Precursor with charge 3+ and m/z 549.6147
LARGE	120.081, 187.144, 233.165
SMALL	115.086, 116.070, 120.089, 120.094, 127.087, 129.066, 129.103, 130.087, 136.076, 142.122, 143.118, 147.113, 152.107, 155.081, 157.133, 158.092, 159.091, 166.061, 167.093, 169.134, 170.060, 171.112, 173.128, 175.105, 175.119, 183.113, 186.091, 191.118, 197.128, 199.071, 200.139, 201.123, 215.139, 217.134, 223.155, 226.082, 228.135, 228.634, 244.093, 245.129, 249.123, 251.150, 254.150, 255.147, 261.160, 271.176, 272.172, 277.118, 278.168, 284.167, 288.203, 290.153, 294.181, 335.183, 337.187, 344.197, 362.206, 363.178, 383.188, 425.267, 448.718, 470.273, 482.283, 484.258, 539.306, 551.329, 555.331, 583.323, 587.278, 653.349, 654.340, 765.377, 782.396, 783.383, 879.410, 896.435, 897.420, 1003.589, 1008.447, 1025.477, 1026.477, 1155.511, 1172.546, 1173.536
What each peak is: 175.119 -> y1 +R; 288.203 -> y2 +I; 482.283 -> y3 +H[+57.0215]; 539.306 -> y4 +G; 653.349 -> y5 +N; 782.396 -> y6 +E; 896.435 -> y7 +N; 448.718 -> y7++; 1025.477 -> y8 +E; 1172.546 -> y9 +F; 261.160 -> b2 +FL; 362.206 -> b3 +T; 158.092 -> y1-NH3; 271.176 -> y2-NH3; 383.188 -> y6-NH3++; 879.410 -> y7-NH3; 1008.447 -> y8-NH3; 1155.511 -> y9-NH3; 344.197 -> b3-H2O; 233.165 -> a2; 187.144 -> LT-CO internal; 197.128 -> LT-H2O internal; 215.139 -> LT internal; 226.082 -> EN-H2O internal; 244.093 -> EN internal; 249.123 -> FE-CO internal; 277.118 -> FE internal; 120.081 -> immonium F; 1026.477 -> y8 13C
Candidates:
1. FLTLFENENGH[+57.0215]IR | likely
Measured neutral mass: 1645.822 Da

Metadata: Peptides were generated by digestion with trypsin. Precursor fragmentation: HCD.